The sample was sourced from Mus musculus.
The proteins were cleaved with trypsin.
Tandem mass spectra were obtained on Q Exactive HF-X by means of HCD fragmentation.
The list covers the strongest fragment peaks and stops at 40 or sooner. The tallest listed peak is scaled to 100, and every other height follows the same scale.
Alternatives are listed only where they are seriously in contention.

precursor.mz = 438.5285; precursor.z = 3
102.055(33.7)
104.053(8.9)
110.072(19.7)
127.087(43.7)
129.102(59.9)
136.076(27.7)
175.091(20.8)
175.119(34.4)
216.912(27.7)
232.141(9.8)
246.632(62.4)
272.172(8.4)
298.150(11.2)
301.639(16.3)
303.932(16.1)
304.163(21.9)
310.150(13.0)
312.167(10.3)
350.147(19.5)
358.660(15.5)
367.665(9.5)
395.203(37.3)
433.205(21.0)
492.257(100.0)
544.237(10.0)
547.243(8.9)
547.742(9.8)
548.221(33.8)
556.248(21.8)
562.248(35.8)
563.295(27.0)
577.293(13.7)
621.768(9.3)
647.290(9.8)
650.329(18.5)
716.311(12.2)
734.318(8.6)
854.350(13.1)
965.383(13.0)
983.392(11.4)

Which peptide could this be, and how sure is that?
AMKEYEEEER
Est. probability: 0.99

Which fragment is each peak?
y1 +R 175.119, y2 +E 304.163, y3 +E 433.205, y4 +E 562.248, y6 +YE 854.350, y7 +E 983.392, y8(2+) +K 556.248, y9(2+) +M 621.768, y4-H2O 544.237, y7-H2O 965.383, y8-H2O(2+) 547.243, y8-NH3(2+) 547.742, b6-H2O 734.318, b6-H2O(2+) 367.665, a2 175.091, immonium E 102.055, immonium M 104.053, immonium Y 136.076

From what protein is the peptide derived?
Hsp90 co-chaperone Cdc37 (Cdc37, Q61081), residues 275 to 284.

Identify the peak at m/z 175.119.
m/z 175.119, ion y1, the last residue (R), charge 1+.

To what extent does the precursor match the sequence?
Error +2.4 ppm vs. calculated m/z 438.5275.

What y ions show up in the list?
y1, y2, y3, y4, y6, y7, y8 and y9.